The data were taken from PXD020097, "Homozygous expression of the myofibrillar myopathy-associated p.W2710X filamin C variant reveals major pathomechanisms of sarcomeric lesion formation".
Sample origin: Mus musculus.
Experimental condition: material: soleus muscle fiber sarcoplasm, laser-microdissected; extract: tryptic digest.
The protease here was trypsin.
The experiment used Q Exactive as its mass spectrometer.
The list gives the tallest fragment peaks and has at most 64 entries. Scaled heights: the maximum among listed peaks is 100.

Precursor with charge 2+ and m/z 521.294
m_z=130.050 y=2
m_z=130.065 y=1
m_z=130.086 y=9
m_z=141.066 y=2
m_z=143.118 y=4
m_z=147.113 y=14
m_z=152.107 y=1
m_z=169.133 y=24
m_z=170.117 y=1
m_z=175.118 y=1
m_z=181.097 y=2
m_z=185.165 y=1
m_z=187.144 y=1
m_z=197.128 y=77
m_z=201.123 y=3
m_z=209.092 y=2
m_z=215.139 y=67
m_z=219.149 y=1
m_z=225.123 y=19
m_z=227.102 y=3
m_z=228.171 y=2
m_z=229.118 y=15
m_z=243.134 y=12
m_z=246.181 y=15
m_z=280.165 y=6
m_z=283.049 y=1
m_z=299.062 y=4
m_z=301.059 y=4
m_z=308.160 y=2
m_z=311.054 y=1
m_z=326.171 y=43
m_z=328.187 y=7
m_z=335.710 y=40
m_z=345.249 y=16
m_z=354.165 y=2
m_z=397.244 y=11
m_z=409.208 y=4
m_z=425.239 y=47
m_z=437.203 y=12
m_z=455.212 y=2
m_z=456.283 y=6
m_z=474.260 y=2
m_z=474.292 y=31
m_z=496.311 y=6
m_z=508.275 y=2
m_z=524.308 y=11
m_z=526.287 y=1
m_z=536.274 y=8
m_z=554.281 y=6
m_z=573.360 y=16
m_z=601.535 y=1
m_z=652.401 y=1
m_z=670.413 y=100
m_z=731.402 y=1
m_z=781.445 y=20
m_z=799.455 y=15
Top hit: ELEPVEVVK
Match probability: 99%
Also possible: none
Chemical formula: C47H80N10O16
Monoisotopic mass: 1040.5754 Da
Bond coverage: 7 of 8
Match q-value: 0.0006
Protein: Titin (Ttn, A2ASS6)
Residues: 5848-5856
Taxon: Mus musculus
Precursor neutral mass: 1040.573 Da
Fragment assignments:
ion	m/z
y1	147.113
y2	246.181
y3	345.249
y4	474.292
y5	573.360
y6	670.413
y6++	335.710
y7	799.455
b2	243.134
y1-NH3	130.086
y2-H2O	228.171
y4-H2O	456.283
y6-H2O	652.401
y7-H2O	781.445
b2-H2O	225.123
b3-H2O	354.165
a2	215.139
internal PV-CO	169.133
internal PV	197.128
internal VE-CO	201.123
internal EP-H2O	209.092
internal EP	227.102
internal VE	229.118
internal EPV-H2O	308.160
internal EPV	326.171
internal VEV	328.187
internal PVEV	425.239
internal EPVE	455.212
internal PVEVV	524.308